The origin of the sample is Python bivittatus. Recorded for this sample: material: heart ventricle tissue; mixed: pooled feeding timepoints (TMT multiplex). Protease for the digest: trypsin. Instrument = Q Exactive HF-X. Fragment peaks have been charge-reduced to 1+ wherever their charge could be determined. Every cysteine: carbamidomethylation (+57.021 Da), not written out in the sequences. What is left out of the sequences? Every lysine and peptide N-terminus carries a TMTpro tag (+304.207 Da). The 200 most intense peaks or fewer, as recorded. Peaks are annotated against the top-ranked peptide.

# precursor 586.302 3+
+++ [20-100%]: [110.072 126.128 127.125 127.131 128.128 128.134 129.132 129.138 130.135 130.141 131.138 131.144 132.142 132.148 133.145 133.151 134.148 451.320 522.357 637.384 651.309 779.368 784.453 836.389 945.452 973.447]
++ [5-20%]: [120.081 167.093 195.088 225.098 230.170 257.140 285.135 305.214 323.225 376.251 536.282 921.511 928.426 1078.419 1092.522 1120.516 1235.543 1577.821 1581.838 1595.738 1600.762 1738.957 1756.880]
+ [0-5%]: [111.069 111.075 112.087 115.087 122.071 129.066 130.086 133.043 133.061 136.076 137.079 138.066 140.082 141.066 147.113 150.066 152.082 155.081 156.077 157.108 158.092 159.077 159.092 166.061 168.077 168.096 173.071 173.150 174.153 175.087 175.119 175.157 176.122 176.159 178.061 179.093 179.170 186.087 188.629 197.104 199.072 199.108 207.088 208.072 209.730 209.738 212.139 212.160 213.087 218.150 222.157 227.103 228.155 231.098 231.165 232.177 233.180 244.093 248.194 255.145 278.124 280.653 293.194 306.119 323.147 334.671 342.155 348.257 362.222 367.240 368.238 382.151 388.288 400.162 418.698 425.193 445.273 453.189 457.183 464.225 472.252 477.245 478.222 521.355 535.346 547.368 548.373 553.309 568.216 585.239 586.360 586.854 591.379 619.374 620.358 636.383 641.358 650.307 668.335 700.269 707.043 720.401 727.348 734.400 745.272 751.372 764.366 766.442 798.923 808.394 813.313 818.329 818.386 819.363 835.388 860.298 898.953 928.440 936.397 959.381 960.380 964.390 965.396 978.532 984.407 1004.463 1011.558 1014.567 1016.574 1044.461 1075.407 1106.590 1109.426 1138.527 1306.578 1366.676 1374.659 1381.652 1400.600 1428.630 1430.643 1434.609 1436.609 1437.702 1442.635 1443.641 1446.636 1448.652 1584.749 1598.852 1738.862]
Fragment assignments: 110.072 = H immonium, 836.389 = b5, 522.357 = y2, 128.128 = tag reporter, 131.138 = tag reporter, 129.132 = tag reporter, 132.148 = tag reporter, 134.148 = tag reporter, 130.135 = tag reporter, 130.141 = tag reporter, 128.134 = tag reporter, 127.125 = tag reporter, 127.131 = tag reporter, 133.145 = tag reporter, 637.384 = y3, 129.138 = tag reporter, 945.452 = a6, 133.151 = tag reporter, 651.309 = b3, 131.144 = tag reporter, 132.142 = tag reporter, 126.128 = tag reporter, 784.453 = y4, 973.447 = b6, 779.368 = b4, 451.320 = y1, 1235.543 = b8, 167.093 = internal-GH-28, 376.251 = b1, 305.214 = tag ion, 120.081 = F immonium, 195.088 = internal-GH, 536.282 = b2, 921.511 = y5, 257.140 = internal-HF-28, 1120.516 = b7, 1092.522 = a7, 285.135 = internal-HF, 751.372 = a4, 400.162 = internal-HFN[Deamidated], 808.394 = a5, 1106.590 = y7, 111.075 = H immonium iso1, 1306.578 = b9, 348.257 = a1, 323.147 = internal-QGH, 978.532 = y6, 342.155 = internal-GHF, 819.363 = b5-17, 766.442 = y4-18, 1381.652 = y9, 457.183 = internal-GHFN[Deamidated], 620.358 = y3-17, 158.092 = internal-QG-28, 619.374 = y3-18, 133.043 = C(cam) immonium, 478.222 = b6-18^2, 244.093 = internal-DQ, 818.386 = b5-18, 168.096 = internal-GH-28 iso1, 186.087 = internal-QG
Leading candidate: ACDQGHFN[Deamidated]AK 0.99
Mods: deamidation on N8; Chemical formula: C63[13C]14H119N17[15N]4O23S; Monoisotopic mass: 1755.8859 Da; Explained intensity: 82%; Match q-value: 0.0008; Taxon: Python bivittatus; Residues whose order the peaks leave open: none